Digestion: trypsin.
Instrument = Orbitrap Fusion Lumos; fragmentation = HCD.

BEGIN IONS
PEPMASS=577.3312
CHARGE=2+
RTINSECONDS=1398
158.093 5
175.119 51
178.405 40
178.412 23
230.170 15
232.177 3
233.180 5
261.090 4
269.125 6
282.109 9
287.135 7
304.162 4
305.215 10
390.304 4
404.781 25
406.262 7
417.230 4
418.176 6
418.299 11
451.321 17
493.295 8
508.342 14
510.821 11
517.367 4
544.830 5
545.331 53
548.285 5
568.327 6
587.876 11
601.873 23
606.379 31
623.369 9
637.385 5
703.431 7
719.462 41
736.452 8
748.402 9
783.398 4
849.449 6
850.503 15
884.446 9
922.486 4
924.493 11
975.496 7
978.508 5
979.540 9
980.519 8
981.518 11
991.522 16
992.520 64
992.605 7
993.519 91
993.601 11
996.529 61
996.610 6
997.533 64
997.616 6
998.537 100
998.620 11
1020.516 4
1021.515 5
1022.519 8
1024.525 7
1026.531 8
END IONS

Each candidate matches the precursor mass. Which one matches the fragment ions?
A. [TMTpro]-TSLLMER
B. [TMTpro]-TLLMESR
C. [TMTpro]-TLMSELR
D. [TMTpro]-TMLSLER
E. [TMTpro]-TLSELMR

Option A. Matched b and y ions by option: 10 for A, 4 for B, 4 for C, 6 for D and 6 for E.

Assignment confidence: 99%
Assignments: y1-NH3 at 158.093, y1 at 175.119, y2-NH3 at 287.135, y2 at 304.162, cleaved tag at 305.215, b1 at 406.262, y3-NH3 at 418.176, b2 at 493.295, y4 at 548.285, prec-H2O²⁺ at 568.327, b3 at 606.379, b4 at 719.462, y6 at 748.402, b5 at 850.503, b6 at 979.540